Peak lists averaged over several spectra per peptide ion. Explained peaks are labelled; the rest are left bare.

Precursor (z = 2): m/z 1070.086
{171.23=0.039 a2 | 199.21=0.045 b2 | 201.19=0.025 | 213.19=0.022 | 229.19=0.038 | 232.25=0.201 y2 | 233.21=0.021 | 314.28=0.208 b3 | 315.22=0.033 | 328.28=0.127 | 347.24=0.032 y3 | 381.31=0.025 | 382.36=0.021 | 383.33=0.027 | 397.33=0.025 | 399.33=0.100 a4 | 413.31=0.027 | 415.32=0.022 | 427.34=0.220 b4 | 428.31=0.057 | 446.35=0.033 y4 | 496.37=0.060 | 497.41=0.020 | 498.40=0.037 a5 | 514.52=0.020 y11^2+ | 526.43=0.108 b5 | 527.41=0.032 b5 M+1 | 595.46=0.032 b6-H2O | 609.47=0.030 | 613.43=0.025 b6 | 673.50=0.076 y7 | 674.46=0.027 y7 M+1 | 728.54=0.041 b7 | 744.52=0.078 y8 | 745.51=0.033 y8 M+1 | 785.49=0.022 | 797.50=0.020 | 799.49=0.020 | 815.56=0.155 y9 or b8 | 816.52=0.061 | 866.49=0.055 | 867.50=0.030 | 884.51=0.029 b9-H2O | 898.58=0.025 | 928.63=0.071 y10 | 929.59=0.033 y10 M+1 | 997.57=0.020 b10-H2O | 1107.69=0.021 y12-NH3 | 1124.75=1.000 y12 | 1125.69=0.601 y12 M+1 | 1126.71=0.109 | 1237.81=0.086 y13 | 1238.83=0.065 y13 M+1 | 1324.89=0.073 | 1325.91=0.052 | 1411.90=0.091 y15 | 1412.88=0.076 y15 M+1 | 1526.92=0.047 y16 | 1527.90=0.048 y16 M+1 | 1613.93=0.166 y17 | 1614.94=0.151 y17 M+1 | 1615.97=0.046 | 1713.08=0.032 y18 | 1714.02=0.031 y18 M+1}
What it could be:
#1 VVDLVSDSSIPVIAAGGIVDGR (confident, 99%)
Molecular formula: C93H159N25O32
Theoretical neutral mass: 2138.1583 Da
Share of listed intensity explained: 79%

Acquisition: Source species: Zea mays. Tandem mass spectra were obtained by HCD. Low-resolution MS/MS; allow 0.5 m/z on fragment masses.